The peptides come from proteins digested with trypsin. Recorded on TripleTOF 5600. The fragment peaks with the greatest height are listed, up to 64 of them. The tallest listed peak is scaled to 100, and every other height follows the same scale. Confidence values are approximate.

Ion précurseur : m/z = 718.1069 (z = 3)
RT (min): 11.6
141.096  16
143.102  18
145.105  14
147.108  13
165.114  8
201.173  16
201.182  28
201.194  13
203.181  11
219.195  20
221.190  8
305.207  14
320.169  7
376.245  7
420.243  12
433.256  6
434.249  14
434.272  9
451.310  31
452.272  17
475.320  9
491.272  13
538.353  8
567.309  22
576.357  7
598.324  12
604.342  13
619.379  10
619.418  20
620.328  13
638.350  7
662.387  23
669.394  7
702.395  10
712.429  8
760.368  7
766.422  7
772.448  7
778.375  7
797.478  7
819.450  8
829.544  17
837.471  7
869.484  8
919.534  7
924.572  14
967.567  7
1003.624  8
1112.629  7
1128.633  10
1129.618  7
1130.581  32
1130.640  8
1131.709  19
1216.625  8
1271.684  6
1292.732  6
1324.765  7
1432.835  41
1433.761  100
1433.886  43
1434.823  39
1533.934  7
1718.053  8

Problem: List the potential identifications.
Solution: [iTRAQ8plex]-EADASLK[iTRAQ8plex]PLPAK[iTRAQ8plex]
Estimated confidence: almost certain

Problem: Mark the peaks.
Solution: 451.310 y1, 619.418 y3, 829.544 y5, 434.249 b1, 620.328 b3, 778.375 b5, 662.387 b7++, 1533.934 b9, 760.368 b5-H2O, 702.395 b8-NH3++, 712.429 p-NH3+++

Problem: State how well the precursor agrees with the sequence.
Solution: Using the theoretical m/z of 718.1083, one obtains an error of -2.0 ppm.

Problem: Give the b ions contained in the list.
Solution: b1, b3, b5, b7 and b9.

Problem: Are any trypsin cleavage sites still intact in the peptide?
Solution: No missed cleavages.